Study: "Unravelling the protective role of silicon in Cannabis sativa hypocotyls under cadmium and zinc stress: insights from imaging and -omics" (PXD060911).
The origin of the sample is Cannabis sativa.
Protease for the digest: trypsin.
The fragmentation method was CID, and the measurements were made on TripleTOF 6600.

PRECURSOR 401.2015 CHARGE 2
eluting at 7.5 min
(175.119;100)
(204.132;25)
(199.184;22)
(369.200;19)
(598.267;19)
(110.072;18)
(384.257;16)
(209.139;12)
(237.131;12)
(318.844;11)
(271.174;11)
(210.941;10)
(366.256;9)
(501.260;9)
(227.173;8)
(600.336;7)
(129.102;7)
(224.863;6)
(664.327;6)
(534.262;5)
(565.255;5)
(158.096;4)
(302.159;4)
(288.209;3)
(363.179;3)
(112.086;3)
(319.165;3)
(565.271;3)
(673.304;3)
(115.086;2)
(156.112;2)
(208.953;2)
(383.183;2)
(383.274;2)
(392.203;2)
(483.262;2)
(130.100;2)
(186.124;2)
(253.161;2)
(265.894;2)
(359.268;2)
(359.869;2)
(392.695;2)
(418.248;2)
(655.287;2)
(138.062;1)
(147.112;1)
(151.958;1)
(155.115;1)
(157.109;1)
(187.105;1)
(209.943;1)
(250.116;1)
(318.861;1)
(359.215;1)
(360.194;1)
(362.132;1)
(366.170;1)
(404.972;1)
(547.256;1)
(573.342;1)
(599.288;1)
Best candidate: HVM[Oxidation]VDGK, 0.95
Modified residues: oxidation on M3
Explained intensity: 34%
Cleavages seen: 5 of 6
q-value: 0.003
Observed mass: 800.388 Da
Residues whose order the peaks leave open: M3-V4
Fragment annotation:
(175.119;100) <unknown>
(204.132;25) <y2+>
(199.184;22) <unknown>
(369.200;19) <precursor-CH4SO++>
(598.267;19) <b5+>
(110.072;18) <imm H>
(384.257;16) <unknown>
(209.139;12) <a2+>
(237.131;12) <b2+>
(318.844;11) <unknown>
(271.174;11) <unknown>
(210.941;10) <unknown>
(366.256;9) <unknown>
(501.260;9) <unknown>
(227.173;8) <unknown>
(600.336;7) <y6-CH4SO+>
(129.102;7) <y1-H2O+>
(224.863;6) <unknown>
(664.327;6) <y6+>
(534.262;5) <b5-CH4SO+>
(565.255;5) <unknown>
(158.096;4) <unknown>
(302.159;4) <unknown>
(288.209;3) <unknown>
(363.179;3) <unknown>
(112.086;3) <unknown>
(319.165;3) <y3+>
(565.271;3) <y5+>
(673.304;3) <unknown>
(115.086;2) <unknown>
(156.112;2) <unknown>
(208.953;2) <unknown>
(383.183;2) <unknown>
(383.274;2) <unknown>
(392.203;2) <unknown>
(483.262;2) <unknown>
(130.100;2) <unknown>
(186.124;2) <y2-H2O+>
(253.161;2) <unknown>
(265.894;2) <unknown>
(359.268;2) <unknown>
(359.869;2) <unknown>
(392.695;2) <unknown>
(418.248;2) <unknown>
(655.287;2) <b6+>
(138.062;1) <unknown>
(147.112;1) <y1+>
(151.958;1) <unknown>
(155.115;1) <unknown>
(157.109;1) <unknown>
(187.105;1) <y2-NH3+>
(209.943;1) <unknown>
(250.116;1) <unknown>
(318.861;1) <unknown>
(359.215;1) <unknown>
(360.194;1) <unknown>
(362.132;1) <unknown>
(366.170;1) <unknown>
(404.972;1) <unknown>
(547.256;1) <y5-H2O+>
(573.342;1) <unknown>
(599.288;1) <unknown>